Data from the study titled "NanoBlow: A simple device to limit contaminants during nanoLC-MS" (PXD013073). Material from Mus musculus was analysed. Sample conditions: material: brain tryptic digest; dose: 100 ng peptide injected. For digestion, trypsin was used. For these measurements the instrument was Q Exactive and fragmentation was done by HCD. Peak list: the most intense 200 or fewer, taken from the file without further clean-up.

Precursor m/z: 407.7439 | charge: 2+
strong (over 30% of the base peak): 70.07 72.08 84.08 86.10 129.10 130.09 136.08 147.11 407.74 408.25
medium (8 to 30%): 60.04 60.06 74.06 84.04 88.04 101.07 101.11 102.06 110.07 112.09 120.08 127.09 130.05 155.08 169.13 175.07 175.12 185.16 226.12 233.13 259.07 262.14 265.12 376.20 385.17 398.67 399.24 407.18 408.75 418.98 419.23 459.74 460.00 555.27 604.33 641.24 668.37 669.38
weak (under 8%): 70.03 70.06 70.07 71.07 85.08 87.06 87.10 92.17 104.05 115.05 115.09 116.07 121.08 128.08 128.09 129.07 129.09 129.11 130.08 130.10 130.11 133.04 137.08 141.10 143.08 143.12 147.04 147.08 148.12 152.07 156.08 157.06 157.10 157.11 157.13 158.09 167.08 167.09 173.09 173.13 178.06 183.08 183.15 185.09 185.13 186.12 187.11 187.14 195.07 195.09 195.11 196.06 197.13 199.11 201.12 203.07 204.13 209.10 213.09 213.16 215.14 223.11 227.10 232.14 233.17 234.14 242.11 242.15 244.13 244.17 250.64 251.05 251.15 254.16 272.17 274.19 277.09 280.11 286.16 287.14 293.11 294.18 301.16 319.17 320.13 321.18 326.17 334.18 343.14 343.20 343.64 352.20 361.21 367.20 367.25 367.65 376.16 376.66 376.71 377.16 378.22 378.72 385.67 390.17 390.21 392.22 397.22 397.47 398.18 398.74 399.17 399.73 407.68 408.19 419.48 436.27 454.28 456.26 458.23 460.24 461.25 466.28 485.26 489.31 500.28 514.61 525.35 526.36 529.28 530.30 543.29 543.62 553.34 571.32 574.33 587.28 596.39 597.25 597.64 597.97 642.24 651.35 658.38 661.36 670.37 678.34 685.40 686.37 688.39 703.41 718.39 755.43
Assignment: RPLSVDK
Probability correct: 0.98
Mass error: +2.9 ppm
Bonds covered: 5 of 6
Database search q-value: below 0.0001
Neutral mass: 813.473 Da
Assignments: y1 147.11 | y2 262.14 | y3 361.21 | b2 254.16 | b3 367.25 | b4 454.28 | b5 553.34 | b6 668.37 | y1-H2O 129.10 | y1-NH3 130.09 | y2-H2O 244.13 | y3-H2O 343.20 | y6-NH3^2 321.18 | b4-H2O 436.27 | b6-NH3 651.35 | a1 129.11 | a5 525.35 | parent-H2O^2 398.74 | parent^2 407.74 | S immonium 60.04 | P immonium 70.07 | V immonium 72.08 | K-NH3 immonium 84.08 | L/I immonium 86.10 | D immonium 88.04 | K immonium 101.11 | R-NH3 immonium 112.09 | P immonium M+1 71.07 | K-NH3 immonium M+1 85.08 | L/I immonium M+1 87.10 | y1 M+1 148.12 | parent^2 M+1 408.25 | parent^2 M+2 408.75 | a5 M+1 526.36 | b6 M+1 669.38 | b6 M+2 670.37